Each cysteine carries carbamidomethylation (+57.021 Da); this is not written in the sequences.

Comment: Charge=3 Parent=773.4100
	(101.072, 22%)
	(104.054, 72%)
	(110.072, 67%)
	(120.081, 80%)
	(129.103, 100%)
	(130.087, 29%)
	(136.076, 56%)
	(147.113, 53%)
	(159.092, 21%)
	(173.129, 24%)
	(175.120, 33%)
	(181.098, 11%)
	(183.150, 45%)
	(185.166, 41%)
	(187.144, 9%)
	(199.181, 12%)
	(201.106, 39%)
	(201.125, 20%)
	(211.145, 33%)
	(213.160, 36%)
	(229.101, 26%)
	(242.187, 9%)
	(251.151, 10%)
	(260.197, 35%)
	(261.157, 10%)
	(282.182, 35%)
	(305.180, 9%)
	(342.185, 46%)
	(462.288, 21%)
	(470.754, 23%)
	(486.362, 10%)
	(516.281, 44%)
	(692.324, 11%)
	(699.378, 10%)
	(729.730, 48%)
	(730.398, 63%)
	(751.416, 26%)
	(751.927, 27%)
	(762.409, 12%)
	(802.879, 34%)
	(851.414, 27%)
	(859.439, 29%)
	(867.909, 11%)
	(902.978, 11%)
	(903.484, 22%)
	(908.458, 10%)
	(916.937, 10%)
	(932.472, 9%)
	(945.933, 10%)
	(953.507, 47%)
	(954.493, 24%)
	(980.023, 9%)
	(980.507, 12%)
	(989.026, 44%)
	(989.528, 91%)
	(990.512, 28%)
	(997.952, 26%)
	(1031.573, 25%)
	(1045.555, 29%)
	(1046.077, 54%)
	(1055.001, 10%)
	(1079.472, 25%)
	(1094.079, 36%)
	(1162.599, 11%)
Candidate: MPLATSTDHGHNLQTVQ(deam)LLIK (confidence 0.75) / MPLATSTDHGHN(deam)LQTVQLLIK (confidence 0.10) / MPLATSTDHGHNLQ(deam)TVQLLIK (confidence 0.10)
The doubt is over which residue is modified.
Observed mass: 2317.208 Da
Peak assignments for the leading candidate:
- 101.072: immonium Q
- 104.054: immonium M
- 110.072: immonium H
- 129.103: y1-H2O+
- 130.087: y1-NH3+
- 147.113: y1+
- 187.144: y3++
- 201.106: a2+
- 229.101: b2+
- 242.187: y2-H2O+
- 260.197: y2+
- 282.182: int(PLA)
- 342.185: b3+
- 486.362: y4+
- 729.730: y20+++
- 802.879: b15++
- 902.978: y16++
- 903.484: y16++ isotope
- 916.937: b17++
- 953.507: y17++
- 980.023: y18-H2O++
- 980.507: y18-NH3++
- 989.026: y18++
- 989.528: y18++ isotope
- 1045.555: y19++

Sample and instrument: Sample: Homo sapiens. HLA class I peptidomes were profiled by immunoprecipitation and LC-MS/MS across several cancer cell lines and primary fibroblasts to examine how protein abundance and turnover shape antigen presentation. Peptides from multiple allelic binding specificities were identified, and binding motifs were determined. Recorded for this sample: material: cells; extract: HLA class I bound peptides (immunoprecipitation); fraction: SCX fraction 3. Fragmentation type: HCD.